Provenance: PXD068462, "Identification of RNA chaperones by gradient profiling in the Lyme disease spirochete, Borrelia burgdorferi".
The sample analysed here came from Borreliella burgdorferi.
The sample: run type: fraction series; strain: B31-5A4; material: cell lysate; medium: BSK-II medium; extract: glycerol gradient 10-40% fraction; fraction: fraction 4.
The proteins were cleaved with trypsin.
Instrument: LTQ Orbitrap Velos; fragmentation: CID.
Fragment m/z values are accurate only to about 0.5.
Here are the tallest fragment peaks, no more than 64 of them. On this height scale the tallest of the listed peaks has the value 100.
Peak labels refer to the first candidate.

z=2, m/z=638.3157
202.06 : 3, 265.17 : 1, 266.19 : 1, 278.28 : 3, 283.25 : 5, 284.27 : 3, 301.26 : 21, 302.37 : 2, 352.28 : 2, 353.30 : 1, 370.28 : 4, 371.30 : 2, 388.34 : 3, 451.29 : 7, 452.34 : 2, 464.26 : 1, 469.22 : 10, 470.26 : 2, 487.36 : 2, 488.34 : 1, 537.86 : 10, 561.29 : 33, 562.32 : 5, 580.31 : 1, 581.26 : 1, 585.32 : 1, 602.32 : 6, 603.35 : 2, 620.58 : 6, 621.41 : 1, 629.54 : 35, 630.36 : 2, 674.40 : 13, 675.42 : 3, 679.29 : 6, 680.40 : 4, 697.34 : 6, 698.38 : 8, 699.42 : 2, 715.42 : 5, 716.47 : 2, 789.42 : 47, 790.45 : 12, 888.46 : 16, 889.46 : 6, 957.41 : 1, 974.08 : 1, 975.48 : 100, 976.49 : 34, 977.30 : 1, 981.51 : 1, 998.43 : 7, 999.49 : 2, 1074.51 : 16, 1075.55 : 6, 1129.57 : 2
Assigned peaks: 278.28: y2 +MK | 464.26: y4 +GE | 561.29: y5 +P | 674.40: y6 +L | 789.42: y7 +D | 888.46: y8 +V | 975.48: y9 +S | 1074.51: y10 +V | 537.86: y10++ | 202.06: b2 +NS | 301.26: b3 +V | 388.34: b4 +S | 487.36: b5 +V | 602.32: b6 +D | 715.42: b7 +L | 998.43: b10 +PGE | 1129.57: b11 +M | 283.25: b3-H2O | 370.28: b4-H2O | 469.22: b5-H2O | 697.34: b7-H2O | 698.38: b7-NH3 | 629.54: p-H2O++ | 488.34: b5 13C | 562.32: y5 13C | 603.35: b6 13C | 675.42: y6 13C | 699.42: b7-NH3 13C | 716.47: b7 13C | 790.45: y7 13C | 889.46: y8 13C | 976.49: y9 13C | 999.49: b10 13C | 1075.55: y10 13C
Candidate: NSVSVDLPGEMK
Certainty: 99%
Elemental formula: C53H90N14O20S
Backbone bonds with an ion: 9 of 11
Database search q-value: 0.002